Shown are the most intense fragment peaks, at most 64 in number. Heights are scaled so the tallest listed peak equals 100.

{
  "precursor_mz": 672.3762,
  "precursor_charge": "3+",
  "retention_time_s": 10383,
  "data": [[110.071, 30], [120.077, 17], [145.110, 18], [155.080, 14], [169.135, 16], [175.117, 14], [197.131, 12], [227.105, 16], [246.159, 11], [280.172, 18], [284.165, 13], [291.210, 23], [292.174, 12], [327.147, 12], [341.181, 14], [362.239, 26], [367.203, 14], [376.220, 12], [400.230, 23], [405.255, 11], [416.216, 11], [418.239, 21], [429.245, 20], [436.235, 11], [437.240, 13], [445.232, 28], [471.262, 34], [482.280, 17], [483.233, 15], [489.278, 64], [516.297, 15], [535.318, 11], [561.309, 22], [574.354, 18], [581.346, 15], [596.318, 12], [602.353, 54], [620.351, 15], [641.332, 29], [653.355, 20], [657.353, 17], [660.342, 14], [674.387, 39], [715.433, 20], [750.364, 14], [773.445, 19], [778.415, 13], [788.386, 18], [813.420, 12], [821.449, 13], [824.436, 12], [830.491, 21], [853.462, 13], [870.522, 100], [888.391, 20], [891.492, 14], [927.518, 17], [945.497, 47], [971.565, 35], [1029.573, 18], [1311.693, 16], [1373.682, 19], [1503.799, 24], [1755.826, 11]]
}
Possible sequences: {"[iTRAQ4plex]-TATALLDDVTPVLTVWR": 0.99}
Mods: an iTRAQ 4-plex tag on the N-terminus
Mass error: -7.6 ppm
Matched intensity: 38%
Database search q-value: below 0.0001
Protein: RecBCD enzyme subunit RecC (recC, A0A2W1KEY6)
Observed mass: 2014.107 Da
Residues the ladder does not order: A2-T3, P11-V12, T14-W16
Identified fragments: {"y1+": 175.12, "y4+": 561.31, "y5+": 674.39, "y7+": 870.52, "y8+": 971.57, "b1+": 246.16, "b3+": 418.24, "b4+": 489.28, "b5+": 602.35, "b6+": 715.43, "b8+": 945.50, "b3-H2O+": 400.23, "b4-H2O+": 471.26, "whole tag": 145.11}

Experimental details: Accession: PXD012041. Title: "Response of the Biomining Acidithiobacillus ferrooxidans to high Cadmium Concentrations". Sample organism: Acidithiobacillus ferrooxidans ATCC 53993. Recorded for this sample: strain: ATCC 53993; material: cells; itraq mix: control (114), adapted to 100 mM CdSO4 (115), 60 min shock in 75 mM CdSO4 (116). For digestion, trypsin was used. Which instrument? TripleTOF 5600.